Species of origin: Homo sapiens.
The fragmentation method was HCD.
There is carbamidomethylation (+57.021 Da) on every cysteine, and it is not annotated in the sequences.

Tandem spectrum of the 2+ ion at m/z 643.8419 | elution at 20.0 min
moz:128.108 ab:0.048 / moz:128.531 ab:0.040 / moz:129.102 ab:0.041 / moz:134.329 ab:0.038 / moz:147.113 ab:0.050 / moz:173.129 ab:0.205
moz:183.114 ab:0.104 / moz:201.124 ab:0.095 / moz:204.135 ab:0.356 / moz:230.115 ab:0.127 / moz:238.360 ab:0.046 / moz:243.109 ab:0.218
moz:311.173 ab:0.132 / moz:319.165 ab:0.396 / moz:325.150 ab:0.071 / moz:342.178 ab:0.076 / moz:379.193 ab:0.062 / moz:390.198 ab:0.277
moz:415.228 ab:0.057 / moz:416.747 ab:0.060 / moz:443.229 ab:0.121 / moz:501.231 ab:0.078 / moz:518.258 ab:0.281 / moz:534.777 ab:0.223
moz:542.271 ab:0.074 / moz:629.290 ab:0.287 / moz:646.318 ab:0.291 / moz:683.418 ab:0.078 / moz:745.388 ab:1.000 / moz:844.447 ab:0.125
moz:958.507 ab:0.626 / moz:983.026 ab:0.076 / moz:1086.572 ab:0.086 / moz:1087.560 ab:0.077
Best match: VTQNVVQQAN[Deamidated]GK, probability 99%
Modified residues: deamidation on N10
Molecular formula: C53H91N17O20
Theoretical neutral mass: 1285.6626 Da
Share of listed intensity explained: 84%
Source protein: Cell division cycle protein 20 homolog B (CDC20B, Q86Y33)
Protein positions: 170-181
Organism: Homo sapiens
Precursor neutral mass: 1285.669 Da
Order not shown by the fragments: V1-T2
What each peak is: {"147.11": "y_1", "204.14": "y_2", "319.17": "y_3", "390.20": "y_4", "518.26": "y_5", "646.32": "y_6", "745.39": "y_7", "844.45": "y_8", "958.51": "y_9", "1086.57": "y_10", "201.12": "b_2", "443.23": "b_4", "129.10": "y_1-H2O", "501.23": "y_5-NH3", "629.29": "y_6-NH3", "183.11": "b_2-H2O", "311.17": "b_3-H2O", "173.13": "a_2", "230.12": "internal TQ", "243.11": "internal QN", "342.18": "internal QNV"}